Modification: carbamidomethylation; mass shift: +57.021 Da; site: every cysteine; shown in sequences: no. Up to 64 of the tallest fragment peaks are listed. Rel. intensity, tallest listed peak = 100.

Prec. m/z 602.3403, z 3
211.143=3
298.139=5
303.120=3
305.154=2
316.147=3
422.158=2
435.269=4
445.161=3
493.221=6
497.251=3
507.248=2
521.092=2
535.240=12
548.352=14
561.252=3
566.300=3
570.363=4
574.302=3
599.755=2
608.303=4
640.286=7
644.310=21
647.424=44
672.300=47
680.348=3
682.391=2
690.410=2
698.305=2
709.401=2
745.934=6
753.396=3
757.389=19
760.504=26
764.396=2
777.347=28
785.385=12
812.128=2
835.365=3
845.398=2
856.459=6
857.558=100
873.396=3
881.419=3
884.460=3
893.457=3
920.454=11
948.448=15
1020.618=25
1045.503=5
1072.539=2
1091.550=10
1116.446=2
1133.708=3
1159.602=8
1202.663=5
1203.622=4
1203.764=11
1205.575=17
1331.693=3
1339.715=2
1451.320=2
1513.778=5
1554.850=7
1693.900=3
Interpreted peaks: 211.143 internal PI, 422.158 internal HHM[Oxidation], 435.269 y_3, 507.248 a_4, 535.240 b_4, 548.352 y_4, 570.363 internal PIVIF, 608.303 b_5-CH4SO, 644.310 a_5, 647.424 y_5, 672.300 b_5, 709.401 y_11 2+, 757.389 a_6, 760.504 y_6, 785.385 b_6, 857.558 y_7, 920.454 a_7, 948.448 b_7, 1020.618 y_8, 1045.503 b_8, 1133.708 y_9, 1554.850 y_12
Candidate: LHHM[Oxidation]HIYPIVIFIR
Probability correct: 0.99
Lower-ranked matches: none close
Modified residues: oxidation on M4 | Formula: C87H133N23O17S | Calculated mass: 1803.9971 Da | Mass error: +1.1 ppm | Matched intensity: 66% | Source protein: Disks large homolog 5 (Dlg5, E9Q9R9) | Residues: 1830-1843 | Protein's organism: Mus musculus | Neutral mass: 1803.999 Da | Order taken from the database: L1-H2, F12-R14

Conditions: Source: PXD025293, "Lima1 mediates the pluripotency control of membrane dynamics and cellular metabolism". The sample originates from Mus musculus. Recorded for this sample: treatment: proximity-dependent biotinylation of Lima1 interactors; extract: anti-biotin antibody enrichment of biotinylated peptides. Enzyme used for proteolysis: trypsin. Instrument for these spectra: timsTOF Pro. Where isotope peaks gave a fragment's charge, it was converted to its singly charged m/z.